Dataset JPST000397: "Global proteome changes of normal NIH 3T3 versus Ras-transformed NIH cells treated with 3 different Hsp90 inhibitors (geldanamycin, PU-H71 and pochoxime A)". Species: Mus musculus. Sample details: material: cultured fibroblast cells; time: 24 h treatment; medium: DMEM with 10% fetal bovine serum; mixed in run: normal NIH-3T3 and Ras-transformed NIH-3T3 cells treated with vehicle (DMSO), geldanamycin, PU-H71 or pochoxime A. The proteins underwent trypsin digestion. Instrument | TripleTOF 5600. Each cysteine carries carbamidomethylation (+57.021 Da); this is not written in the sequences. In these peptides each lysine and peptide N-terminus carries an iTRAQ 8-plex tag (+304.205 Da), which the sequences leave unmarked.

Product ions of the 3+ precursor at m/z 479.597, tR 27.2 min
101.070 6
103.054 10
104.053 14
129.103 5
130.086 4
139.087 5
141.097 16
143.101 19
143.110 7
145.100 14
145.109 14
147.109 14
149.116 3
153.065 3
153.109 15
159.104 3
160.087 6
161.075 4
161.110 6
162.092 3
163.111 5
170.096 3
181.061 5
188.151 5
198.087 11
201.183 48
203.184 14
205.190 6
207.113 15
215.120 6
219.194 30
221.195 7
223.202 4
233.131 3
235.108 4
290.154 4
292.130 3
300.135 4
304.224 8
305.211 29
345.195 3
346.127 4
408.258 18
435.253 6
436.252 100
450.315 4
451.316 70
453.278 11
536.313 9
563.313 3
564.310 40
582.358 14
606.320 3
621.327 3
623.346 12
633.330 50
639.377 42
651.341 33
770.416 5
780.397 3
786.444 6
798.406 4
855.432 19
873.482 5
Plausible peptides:
1. MQSFGMK [secure]
Formula: C49[13C]14H105N15[15N]2O16S2 | Intensity explained: 59% | Backbone bonds with an ion: 6 of 6 | Precursor neutral mass: 1435.769 Da | Stretches of unproven order: none
Matched peaks: b1 (436.252) | y1 (451.316) | b3-H2O (633.330) | y3 (639.377) | b2 (564.310) | b3 (651.341) | cleaved tag (305.211) | b5 (855.432) | a1 (408.258) | internal SF-CO (207.113) | y2 (582.358) | M immonium (104.053) | a3 (623.346) | a2 (536.313) | Q immonium (101.070) | y4 (786.444) | y5 (873.482) | a4 (770.416) | b4 (798.406) | internal SF (235.108) | internal SFG (292.130) | b4-H2O (780.397)